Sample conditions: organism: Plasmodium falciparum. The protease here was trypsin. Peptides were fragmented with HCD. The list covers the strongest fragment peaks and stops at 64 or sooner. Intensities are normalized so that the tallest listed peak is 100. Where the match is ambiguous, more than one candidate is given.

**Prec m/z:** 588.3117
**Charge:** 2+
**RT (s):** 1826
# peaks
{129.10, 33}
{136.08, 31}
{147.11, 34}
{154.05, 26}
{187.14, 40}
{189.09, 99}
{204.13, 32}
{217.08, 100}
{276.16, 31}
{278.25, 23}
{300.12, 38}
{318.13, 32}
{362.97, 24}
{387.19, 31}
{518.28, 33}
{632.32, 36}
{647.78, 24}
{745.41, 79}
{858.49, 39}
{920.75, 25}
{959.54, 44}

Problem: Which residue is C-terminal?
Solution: K, lysine.

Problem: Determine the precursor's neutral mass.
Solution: 1174.609 Da. Working: subtract the proton mass 1.00728 from the m/z, then multiply by 2.

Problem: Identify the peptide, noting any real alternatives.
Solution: SETLLNLEEK
How sure: confident

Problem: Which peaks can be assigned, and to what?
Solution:
- y1-H2O, 129.10
- y1, 147.11
- a2, 189.09
- b2, 217.08
- y2, 276.16
- b3-H2O, 300.12
- b3, 318.13
- y3-H2O, 387.19
- y4, 518.28
- y5, 632.32
- y6, 745.41
- y7, 858.49
- y8, 959.54